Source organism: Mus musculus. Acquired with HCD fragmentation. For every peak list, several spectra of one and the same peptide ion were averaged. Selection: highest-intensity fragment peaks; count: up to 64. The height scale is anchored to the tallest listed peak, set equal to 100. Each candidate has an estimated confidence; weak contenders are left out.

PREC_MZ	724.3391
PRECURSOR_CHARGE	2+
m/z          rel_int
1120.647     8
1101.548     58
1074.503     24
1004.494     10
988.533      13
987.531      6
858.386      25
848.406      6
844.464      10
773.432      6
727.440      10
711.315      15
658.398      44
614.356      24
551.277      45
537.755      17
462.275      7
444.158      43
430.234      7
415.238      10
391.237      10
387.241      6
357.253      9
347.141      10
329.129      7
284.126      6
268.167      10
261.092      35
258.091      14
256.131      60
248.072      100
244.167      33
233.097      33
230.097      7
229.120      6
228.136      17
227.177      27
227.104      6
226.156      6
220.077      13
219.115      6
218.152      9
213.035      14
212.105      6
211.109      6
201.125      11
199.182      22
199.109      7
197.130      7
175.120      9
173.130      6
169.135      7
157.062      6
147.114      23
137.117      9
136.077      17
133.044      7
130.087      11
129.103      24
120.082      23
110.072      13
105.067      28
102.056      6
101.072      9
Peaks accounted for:
147.114	y1
244.167	y2
391.237	y3
462.275	y4
658.398	y6
773.432	y7
844.464	y8
1004.494	y9
1101.548	y10
551.277	y10^2+
248.072	b2
347.141	b3
129.103	y1-H2O
130.087	y1-NH3
226.156	y2-H2O
329.129	b3-H2O
220.077	a2
268.167	int PVA
284.126	int ADP
415.238	int PVAF
444.158	int PC[Carbamidomethyl]AD
120.082	F immonium
133.044	C(cam) immonium
Possible peptides:
- SC[Carbamidomethyl]VPC[Carbamidomethyl]ADPVAFPK	0.99
Modified residues: carbamidomethylation on C2 and carbamidomethylation on C5 | Chemical formula: C63H98N16O19S2 | Explained intensity: 47% | Cleavages seen: 10 of 12 | Protein: Serotransferrin (Tf, Q921I1) | Protein positions: 176-188 | Order taken from the database: S1-C2, P8-V9